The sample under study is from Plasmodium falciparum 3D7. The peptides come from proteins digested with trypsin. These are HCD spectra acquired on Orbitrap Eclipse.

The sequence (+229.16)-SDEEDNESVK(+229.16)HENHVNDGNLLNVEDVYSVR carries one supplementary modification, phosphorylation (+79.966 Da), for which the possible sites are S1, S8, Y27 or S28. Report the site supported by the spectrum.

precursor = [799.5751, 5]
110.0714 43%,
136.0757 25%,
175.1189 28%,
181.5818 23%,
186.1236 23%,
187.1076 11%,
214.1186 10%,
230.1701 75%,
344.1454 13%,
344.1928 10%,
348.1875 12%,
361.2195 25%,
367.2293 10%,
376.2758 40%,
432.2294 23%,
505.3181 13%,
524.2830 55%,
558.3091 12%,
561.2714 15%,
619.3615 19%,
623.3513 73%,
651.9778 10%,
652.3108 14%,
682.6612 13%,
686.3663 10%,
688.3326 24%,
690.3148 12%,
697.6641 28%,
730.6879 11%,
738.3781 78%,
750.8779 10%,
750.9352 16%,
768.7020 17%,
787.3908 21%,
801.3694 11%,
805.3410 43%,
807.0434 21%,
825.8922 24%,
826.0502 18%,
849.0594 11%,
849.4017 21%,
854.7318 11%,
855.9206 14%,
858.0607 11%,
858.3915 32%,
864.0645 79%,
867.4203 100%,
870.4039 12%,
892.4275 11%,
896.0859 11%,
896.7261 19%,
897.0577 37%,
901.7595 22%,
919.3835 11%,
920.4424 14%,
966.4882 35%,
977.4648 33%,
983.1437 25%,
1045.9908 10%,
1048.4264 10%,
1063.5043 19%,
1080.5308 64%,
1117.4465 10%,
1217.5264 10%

The peptide is (+229.16)-SDEEDNES(+79.97)VK(+229.16)HENHVNDGNLLNVEDVYSVR; the site is S8. There is a fit between b2 at 432.2294, b3 at 561.2714 and b5 at 805.3410 and S8, and none between b2 at 432.2294, b3 at 561.2714 and b5 at 805.3410 and S1. Checked against y5 at 623.3513, y6 at 738.3781 and y7 at 867.4203: S8 fits, no fit for Y27. There is a fit between y5 at 623.3513, y6 at 738.3781 and y7 at 867.4203 and S8, and none between y5 at 623.3513, y6 at 738.3781 and y7 at 867.4203 and S28.

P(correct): 0.99
Ions assigned:
867.4203 → y7
738.3781 → y6
230.1701 → cleaved tag
623.3513 → y5
1080.5308 → y9
524.2830 → y4
805.3410 → b5
110.0714 → imm(H)
897.0577 → b19^3+i
966.4882 → y8
977.4648 → b13-H3PO4^2
175.1189 → y1
361.2195 → y3
136.0757 → imm(Y)
186.1236 → internal VN-CO
432.2294 → b2
849.4017 → y7-H2O
787.3908 → b10-H3PO4^2
896.7261 → b19^3
1063.5043 → y9-NH3
561.2714 → b3
855.9206 → b11-H3PO4^2
920.4424 → b12-H3PO4^2
344.1454 → internal VED
690.3148 → b4
919.3835 → b6
187.1076 → internal SV
1045.9908 → b14-H3PO4^2
1048.4264 → b7
214.1186 → internal VN
344.1928 → y3-NH3
1117.4465 → b8-H3PO4